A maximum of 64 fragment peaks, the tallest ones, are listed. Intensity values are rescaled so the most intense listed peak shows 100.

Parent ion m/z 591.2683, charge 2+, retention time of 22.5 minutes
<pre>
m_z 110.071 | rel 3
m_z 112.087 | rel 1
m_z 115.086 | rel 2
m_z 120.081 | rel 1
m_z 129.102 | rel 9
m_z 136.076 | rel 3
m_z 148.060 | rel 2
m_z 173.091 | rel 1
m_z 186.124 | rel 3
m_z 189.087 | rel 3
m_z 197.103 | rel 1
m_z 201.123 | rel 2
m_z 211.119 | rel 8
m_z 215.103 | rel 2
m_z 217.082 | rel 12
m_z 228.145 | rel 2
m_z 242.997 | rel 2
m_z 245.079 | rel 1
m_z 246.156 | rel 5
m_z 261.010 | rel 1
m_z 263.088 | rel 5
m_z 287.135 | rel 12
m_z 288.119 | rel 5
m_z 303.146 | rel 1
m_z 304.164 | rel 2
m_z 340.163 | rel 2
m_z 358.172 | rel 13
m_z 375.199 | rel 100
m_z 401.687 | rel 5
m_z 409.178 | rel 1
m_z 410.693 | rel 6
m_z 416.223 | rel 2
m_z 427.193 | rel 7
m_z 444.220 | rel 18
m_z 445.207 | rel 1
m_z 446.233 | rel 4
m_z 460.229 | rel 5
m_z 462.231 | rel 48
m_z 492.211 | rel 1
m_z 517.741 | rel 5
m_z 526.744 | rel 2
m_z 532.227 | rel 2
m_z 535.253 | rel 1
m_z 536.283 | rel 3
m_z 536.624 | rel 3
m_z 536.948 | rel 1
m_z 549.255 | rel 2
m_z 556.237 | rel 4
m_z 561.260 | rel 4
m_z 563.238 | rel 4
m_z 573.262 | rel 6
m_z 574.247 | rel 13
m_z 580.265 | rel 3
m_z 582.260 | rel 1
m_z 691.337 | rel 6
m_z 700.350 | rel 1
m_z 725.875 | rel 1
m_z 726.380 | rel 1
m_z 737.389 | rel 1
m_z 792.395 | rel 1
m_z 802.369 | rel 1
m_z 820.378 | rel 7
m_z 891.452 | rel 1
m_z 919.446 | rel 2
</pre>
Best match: GRMSMKEVDE
Confidence: 90%
Calculated monoisotopic mass: 1180.5216 Da; Error: +0.3 ppm; Cleavages seen: 5 of 9; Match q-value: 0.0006; Neutral mass: 1180.522 Da; Order taken from the database: G1-M5
What each peak is:
  112.087 Imm-R-NH3
  148.060 y1
  197.103 b2-NH3
  245.079 y2-H2O
  263.088 y2
  401.687 b7-H2O^2+
  410.693 b7^2+
  460.229 b8^2+
  517.741 b9^2+
  563.238 b5
  582.260 prec-H2O^2+
  691.337 b6
  802.369 b7-H2O
  820.378 b7
  891.452 a8
  919.446 b8

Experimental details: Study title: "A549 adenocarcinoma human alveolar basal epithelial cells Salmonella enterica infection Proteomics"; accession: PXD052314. Organisms in this study: Escherichia coli and Homo sapiens. Sample conditions: strain: A549; material: cells. Sample preparation did not include digestion with a protease. For these measurements the instrument was Orbitrap Exploris 480 and fragmentation was done by HCD.